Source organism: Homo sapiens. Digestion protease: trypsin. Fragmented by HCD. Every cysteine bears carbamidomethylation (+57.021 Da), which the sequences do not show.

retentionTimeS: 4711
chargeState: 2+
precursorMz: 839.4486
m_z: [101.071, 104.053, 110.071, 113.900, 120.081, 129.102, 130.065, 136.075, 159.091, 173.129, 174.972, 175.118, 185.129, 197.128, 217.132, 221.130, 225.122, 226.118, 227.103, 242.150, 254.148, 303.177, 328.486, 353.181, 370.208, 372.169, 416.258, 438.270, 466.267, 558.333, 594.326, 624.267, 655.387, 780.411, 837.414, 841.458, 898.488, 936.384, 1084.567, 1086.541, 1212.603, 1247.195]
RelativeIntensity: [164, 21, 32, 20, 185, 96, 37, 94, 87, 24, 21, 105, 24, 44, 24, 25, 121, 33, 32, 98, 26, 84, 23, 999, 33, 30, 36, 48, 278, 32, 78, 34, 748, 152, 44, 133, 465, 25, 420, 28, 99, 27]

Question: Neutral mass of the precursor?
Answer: From (m/z − 1.00728) × 2 we get 1676.883 Da.

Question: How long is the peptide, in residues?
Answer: It contains 14 residues.

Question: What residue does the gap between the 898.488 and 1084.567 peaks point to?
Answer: The gap amounts to 186.079; the matching residue is tryptophan (W) at residue mass 186.079.

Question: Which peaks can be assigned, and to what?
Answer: 175.118 y1 +R | 303.177 y2 +Q | 416.258 y3 +L | 558.333 y5 +AA | 655.387 y6 +P | 841.458 y7 +W | 898.488 y8 +G | 1084.567 y9 +W | 225.122 b2 +[Gln->pyro-Glu]-QL | 353.181 b3 +Q | 466.267 b4 +L | 594.326 b5 +Q | 780.411 b6 +W | 837.414 b7 +G | 197.128 a2 | 438.270 a4 | 185.129 int AL | 242.150 int LQ | 370.208 int QLQ | 101.071 imm(Q) | 159.091 imm(W)

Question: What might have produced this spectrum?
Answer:
#1 [Gln->pyro-Glu]-QLQLQWGWPAALQR (confidence 99%)

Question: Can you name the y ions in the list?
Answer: y1, y2, y3, y5, y6, y7, y8 and y9.

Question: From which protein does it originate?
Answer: Protein SPATA31F1 (SPATA31F1, Q6ZU69), residues 530 to 543; the same sequence is also encoded elsewhere (other genes: 1).

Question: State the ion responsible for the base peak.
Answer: The peak at m/z 353.181 is b3: the first 3 residues (QLQ), charge 1+.